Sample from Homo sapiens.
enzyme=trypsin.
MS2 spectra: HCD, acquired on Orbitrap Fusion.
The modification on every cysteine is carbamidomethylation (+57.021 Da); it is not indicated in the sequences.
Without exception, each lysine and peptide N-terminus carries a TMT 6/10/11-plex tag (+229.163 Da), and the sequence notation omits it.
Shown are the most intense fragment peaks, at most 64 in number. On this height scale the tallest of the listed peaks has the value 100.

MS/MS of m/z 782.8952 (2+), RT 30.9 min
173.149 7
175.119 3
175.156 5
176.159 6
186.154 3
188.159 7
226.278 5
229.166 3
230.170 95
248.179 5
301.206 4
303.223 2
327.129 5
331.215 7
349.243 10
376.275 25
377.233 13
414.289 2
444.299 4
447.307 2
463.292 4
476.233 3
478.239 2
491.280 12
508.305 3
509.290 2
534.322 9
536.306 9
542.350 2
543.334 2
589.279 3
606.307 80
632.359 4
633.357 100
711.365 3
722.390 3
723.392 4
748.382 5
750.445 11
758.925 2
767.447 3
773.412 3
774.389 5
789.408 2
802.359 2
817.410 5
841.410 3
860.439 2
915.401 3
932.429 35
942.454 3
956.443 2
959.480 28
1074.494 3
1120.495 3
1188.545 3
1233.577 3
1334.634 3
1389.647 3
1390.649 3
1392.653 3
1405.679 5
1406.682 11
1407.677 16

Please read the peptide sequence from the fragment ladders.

Precursor m/z 782.8952, charge 2+, neutral mass 1563.776 Da.

y series read C-terminus first; origin at water plus a proton (19.018):
y1 376.275: +357.257 = K(+229.16)
y2 536.306: +160.031 = C(+57.02)
y3 633.357: +97.051 = P
y4 748.382: +115.025 = D
y6 959.480: +211.098 = possibly N + P (order not shown)
y8 1188.545: +229.065 = possibly D + N (order not shown)
Remaining mass between the last y ion and MH+: 376.24 = F with the terminal +229.16

b series, read from the N-terminus, starting from a proton (1.007):
b1 377.233: +376.226 = F with the terminal +229.16
b2 491.280: +114.047 = N
b3 606.307: +115.027 = D
b ion 932.429: +326.122 = maybe Y + Y
Step from the final b ion to the whole peptide (MH+ - H2O): 614.34 = a gap of unknown composition

So far the sequence reads FND<gap 211.098>DPCK, with masses in place of the unread parts.

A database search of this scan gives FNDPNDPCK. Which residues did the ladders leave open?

- PN: calculated 211.096, observed 211.098
Calculated mass 1563.776 Da; observed 1563.776 Da.

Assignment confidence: confident, 99%
Fragment assignments: [(230.170, "intact tag"), (327.129, "internal NDP"), (349.243, "a1"), (376.275, "y1"), (377.233, "b1"), (491.280, "b2"), (536.306, "y2"), (589.279, "b3-NH3"), (606.307, "b3"), (633.357, "y3"), (748.382, "y4"), (915.401, "b6-NH3"), (932.429, "b6"), (942.454, "y6-NH3"), (959.480, "y6"), (1188.545, "y8")]